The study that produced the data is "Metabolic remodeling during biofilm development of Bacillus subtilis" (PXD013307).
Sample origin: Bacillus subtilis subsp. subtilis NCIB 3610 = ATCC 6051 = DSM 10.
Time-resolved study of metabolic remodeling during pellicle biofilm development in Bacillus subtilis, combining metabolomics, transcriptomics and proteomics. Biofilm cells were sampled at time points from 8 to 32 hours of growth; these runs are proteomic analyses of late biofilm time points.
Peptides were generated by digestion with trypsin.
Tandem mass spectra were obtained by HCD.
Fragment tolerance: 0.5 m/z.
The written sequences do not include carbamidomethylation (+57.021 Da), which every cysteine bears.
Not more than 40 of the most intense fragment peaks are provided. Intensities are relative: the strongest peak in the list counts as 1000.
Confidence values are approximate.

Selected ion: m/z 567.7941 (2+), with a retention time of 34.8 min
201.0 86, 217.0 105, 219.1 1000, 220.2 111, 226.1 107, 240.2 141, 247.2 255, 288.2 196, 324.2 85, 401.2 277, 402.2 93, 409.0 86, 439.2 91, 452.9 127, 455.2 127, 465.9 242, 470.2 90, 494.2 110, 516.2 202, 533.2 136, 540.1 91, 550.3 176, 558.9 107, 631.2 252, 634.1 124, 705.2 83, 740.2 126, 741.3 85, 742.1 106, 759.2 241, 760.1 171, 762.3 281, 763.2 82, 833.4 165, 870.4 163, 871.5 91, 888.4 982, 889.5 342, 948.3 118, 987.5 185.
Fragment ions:
y2 +LR	288.2
y3 +I	401.2
y4 +D	516.2
y5 +D	631.2
y6 +Q	759.2
y7 +E	888.4
y8 +V	987.5
b2 +FV	247.2
y7-H2O	870.4
a2	219.1
precursor-H2O++	558.9
y3 isotope	402.2
y7-H2O isotope	871.5
y7 isotope	889.5
Likeliest peptide: FVEQDDILR - 0.99
Modifications: none
Monoisotopic mass: 1133.5717 Da
Mass error: +1.7 ppm
Backbone bonds with an ion: 7 of 8
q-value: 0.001
Measured neutral mass: 1133.574 Da